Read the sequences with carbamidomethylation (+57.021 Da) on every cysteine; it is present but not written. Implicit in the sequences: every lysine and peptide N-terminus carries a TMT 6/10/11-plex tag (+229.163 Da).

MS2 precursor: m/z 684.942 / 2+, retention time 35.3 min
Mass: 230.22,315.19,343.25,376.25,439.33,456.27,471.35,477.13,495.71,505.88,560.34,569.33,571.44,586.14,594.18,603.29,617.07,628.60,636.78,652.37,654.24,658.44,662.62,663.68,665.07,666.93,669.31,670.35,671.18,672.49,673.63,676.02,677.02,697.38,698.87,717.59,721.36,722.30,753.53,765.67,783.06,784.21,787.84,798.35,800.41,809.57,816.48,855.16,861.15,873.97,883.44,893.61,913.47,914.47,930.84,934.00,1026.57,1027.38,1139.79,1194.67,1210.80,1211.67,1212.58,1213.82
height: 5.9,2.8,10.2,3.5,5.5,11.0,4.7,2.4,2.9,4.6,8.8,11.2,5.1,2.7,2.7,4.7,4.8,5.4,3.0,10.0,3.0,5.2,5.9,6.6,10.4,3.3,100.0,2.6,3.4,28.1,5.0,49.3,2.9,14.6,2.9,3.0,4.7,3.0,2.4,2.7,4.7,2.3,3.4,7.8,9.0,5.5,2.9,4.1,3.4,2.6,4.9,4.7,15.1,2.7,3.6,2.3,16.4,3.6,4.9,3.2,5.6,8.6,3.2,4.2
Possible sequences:
- LLLQPVTISR (99%)
PTMs: only the fixed ones
Molecular formula: C60[13C]4H114N15[15N]O16
Bond coverage: 6 of 9
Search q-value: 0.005
Cleavage: one end was not made by the enzyme
Order not shown by the fragments: P5-V6, T7-S9
What each peak is: {"315.19": "a1", "343.25": "b1", "456.27": "b2", "569.33": "b3", "654.24": "y6-H2O", "669.31": "a4", "672.49": "y6", "673.63": "y6 M+1", "676.02": "parent-H2O++", "697.38": "b4", "800.41": "y7", "893.61": "b6", "913.47": "y8", "914.47": "y8 M+1", "1026.57": "y9", "1027.38": "y9 M+1", "1194.67": "b9"}

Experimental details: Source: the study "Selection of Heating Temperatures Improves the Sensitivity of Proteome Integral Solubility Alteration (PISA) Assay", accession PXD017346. organism=Homo sapiens. Sample details: material: cell line lysate. Proteins were cut into peptides with trypsin. Instrument used: Orbitrap Fusion. Fragmentation used: CID. Fragment tolerance: 0.5 m/z.